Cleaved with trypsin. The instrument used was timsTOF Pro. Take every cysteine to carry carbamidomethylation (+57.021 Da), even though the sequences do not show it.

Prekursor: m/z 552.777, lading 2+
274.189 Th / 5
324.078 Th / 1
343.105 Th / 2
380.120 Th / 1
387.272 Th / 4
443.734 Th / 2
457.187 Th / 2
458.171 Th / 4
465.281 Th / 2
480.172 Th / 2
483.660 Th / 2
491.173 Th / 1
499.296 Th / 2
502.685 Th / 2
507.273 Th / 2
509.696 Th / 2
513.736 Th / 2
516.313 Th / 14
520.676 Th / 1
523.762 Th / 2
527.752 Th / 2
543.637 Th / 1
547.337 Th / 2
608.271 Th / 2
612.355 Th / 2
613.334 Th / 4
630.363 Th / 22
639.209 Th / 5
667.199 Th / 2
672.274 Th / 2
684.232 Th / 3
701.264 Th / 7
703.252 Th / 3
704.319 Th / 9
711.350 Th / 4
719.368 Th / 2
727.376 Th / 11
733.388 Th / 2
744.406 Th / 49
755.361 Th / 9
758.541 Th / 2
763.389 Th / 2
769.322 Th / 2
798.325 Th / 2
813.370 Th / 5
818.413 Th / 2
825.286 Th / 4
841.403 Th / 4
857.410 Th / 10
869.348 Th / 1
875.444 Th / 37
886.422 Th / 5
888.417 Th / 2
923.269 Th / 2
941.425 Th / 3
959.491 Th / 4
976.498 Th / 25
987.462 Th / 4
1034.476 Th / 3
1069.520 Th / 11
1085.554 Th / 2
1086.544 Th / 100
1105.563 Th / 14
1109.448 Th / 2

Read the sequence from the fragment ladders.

The precursor's neutral mass is 1103.539 Da, given m/z 552.777 and charge 2+.

The y series is read from the C-terminus and starts from water plus a proton (19.018):
y2 274.189: +255.171 = a gap (could be R + V, in either order)
y3 387.272: +113.083 = L/I
y4 516.313: +129.041 = E
y5 630.363: +114.050 = N
y6 744.406: +114.043 = N
y7 875.444: +131.038 = M
y8 976.498: +101.054 = T
Mass difference, last y ion to MH+: 128.05 = Q

Partial sequence: QTMNNEL[255.171]. Any L could be I.

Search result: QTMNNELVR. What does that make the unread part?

255.171: VR, 255.170 by calculation
The whole peptide comes to 1103.539 Da, against 1103.539 measured.

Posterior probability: 0.99
Fragment annotation: 744.41 -> y6; 875.44 -> y7; 976.50 -> y8; 630.36 -> y5; 516.31 -> y4; 727.38 -> y6-NH3; 701.26 -> b6-NH3; 274.19 -> y2; 813.37 -> b7-H2O; 387.27 -> y3; 613.33 -> y5-NH3; 458.17 -> b4-NH3; 612.36 -> y5-H2O; 499.30 -> y4-NH3; 457.19 -> b4-H2O